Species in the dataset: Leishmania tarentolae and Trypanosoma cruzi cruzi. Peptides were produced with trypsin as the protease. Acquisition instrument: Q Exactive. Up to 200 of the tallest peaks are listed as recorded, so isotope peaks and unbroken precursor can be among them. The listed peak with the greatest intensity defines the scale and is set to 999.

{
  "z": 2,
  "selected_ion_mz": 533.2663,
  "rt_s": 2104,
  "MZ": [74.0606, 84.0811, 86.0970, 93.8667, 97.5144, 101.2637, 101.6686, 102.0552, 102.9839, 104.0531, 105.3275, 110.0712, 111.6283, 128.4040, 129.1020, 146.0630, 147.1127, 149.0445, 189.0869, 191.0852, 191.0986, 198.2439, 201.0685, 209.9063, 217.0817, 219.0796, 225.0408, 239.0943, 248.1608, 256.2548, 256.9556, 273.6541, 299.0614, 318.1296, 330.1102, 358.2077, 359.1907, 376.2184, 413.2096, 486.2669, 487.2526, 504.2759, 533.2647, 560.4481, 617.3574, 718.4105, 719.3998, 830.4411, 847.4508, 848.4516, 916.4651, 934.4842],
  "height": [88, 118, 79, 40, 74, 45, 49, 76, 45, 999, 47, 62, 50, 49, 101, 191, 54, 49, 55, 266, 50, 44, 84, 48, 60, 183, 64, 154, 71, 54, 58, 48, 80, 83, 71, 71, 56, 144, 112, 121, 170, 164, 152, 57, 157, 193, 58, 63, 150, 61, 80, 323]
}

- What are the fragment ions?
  [(147.11, "y1"), (248.16, "y2"), (376.22, "y3"), (504.28, "y4"), (617.36, "y5"), (718.41, "y6"), (847.45, "y7"), (934.48, "y8"), (219.08, "b2"), (129.10, "y1-H2O"), (358.21, "y3-H2O"), (359.19, "y3-NH3"), (486.27, "y4-H2O"), (487.25, "y4-NH3"), (916.47, "y8-H2O"), (201.07, "b2-H2O"), (330.11, "b3-H2O"), (191.09, "a2"), (533.26, "precursor^2+"), (189.09, "internal-SE-CO"), (217.08, "internal-SE"), (318.13, "internal-SET"), (74.06, "Imm-T"), (84.08, "Imm-K-NH3"), (86.10, "Imm-L/I"), (102.06, "Imm-E"), (104.05, "Imm-M"), (848.45, "y7 13C")]

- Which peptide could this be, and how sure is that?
  - MSETIQQTK (prob. 0.99)